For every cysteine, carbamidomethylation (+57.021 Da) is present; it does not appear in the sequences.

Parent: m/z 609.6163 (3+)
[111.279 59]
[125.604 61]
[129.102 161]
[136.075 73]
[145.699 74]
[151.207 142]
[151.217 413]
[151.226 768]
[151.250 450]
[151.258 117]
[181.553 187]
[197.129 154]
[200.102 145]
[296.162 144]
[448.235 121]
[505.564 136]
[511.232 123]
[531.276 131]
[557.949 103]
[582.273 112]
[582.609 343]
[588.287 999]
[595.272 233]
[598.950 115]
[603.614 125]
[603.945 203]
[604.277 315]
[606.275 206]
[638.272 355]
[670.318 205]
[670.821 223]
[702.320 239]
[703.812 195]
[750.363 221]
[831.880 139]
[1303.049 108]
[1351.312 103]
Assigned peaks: 448.235 y3 +ICR | 595.272 y4 +M[+15.9949] | 638.272 y9++ | 702.320 y10++ +K | 511.232 y11+++ +Q | 296.162 b3 +[-17.0265]-QLA | 531.276 y4-CH4SO | 606.275 y9-CH4SO++ | 670.318 y10-CH4SO++ | 197.129 a2 | 588.287 prec-CH4SO+++ | 603.614 prec-H2O+++ | 603.945 prec-NH3+++ | 136.075 immonium Y | 604.277 prec-NH3+++ isotope | 670.821 y10-CH4SO++ isotope
Interpretation: [-17.0265]-QLAQKYNCDKM[+15.9949]ICR (confidence 90%)
PTMs: cyclisation to pyroglutamate on the N-terminus and oxidation on M11 | Molecular formula: C75H123N23O24S3 | Monoisotopic mass: 1825.8273 Da | Mass error: -0.2 ppm | Intensity explained: 48% | Cleavages seen: 5 of 13 | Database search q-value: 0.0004 | From protein: Ubiquitin-ribosomal protein eL40 fusion protein (UBA52, P62987) | Location: 84-97 | Precursor neutral mass: 1825.827 Da | Order taken from the database: Q1-A3, Y6-K10, I12-R14

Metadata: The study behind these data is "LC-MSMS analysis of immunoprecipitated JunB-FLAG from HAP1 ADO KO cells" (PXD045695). The biological source of the sample is Homo sapiens. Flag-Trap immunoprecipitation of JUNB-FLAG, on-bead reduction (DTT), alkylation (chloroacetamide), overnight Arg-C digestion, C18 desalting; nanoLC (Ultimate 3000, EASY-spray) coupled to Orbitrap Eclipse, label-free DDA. The measurements used Orbitrap Eclipse as the mass spectrometer and HCD for fragmentation.